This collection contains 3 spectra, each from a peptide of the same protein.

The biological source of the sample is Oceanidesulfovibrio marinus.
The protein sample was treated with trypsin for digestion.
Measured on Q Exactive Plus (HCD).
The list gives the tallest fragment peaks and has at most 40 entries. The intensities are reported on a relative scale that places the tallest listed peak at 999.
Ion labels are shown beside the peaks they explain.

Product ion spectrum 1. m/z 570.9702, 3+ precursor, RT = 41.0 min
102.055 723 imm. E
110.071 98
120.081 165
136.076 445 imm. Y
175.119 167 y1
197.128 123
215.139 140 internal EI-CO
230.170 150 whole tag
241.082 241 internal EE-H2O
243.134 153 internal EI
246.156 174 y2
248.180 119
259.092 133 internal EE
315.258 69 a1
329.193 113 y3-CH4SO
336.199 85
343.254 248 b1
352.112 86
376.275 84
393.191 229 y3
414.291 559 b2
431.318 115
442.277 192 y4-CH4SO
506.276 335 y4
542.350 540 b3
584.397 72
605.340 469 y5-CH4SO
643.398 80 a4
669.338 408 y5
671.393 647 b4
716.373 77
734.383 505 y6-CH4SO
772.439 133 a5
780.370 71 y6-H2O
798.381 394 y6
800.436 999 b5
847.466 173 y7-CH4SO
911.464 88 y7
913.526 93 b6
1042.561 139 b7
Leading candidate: [TMT6plex]-IAQEEIEYLM[Oxidation]AR, 99%

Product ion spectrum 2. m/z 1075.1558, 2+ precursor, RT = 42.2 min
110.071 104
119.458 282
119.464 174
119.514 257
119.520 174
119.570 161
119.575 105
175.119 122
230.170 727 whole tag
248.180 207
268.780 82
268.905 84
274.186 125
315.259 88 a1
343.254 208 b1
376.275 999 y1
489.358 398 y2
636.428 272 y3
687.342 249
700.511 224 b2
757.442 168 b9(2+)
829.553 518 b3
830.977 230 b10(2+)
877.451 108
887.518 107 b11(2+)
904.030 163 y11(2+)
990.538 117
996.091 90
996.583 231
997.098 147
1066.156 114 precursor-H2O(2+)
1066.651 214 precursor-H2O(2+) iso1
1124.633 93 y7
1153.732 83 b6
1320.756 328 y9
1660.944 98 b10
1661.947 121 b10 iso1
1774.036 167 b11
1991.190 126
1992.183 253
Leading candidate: [TMT6plex]-IK[TMT6plex]EPVQSC[Carbamidomethyl]LFIK[TMT6plex], 99%

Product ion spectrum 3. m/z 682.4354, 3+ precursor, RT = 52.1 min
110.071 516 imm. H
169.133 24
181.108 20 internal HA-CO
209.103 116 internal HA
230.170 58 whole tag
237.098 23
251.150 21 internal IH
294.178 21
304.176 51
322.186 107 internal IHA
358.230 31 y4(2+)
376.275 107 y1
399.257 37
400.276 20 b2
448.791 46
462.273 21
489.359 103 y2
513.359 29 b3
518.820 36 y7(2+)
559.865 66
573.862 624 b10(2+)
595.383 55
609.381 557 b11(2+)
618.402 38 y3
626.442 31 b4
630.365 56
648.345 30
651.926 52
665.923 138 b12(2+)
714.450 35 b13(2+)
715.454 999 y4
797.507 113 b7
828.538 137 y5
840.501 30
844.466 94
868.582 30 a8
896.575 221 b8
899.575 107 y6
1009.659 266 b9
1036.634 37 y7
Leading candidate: [TMT6plex]-GLILGGGVIHAIPELK[TMT6plex], 99%
Likely interfering peptide: [TMT6plex]-VTEAPLTM[Oxidation]LPVFAPSAR (3+), giving b4 630.365, y6 648.345, b6 840.501, y8 844.466

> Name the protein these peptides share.
SufD family Fe-S cluster assembly protein (DQK91_11755, A0A6P1ZIQ2).

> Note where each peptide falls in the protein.
IKEPVQSCLFIK (121-132), GLILGGGVIHAIPELK (302-317), IAQEEIEYLMAR (334-345).

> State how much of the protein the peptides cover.
They cover 40 of 388 residues (10%).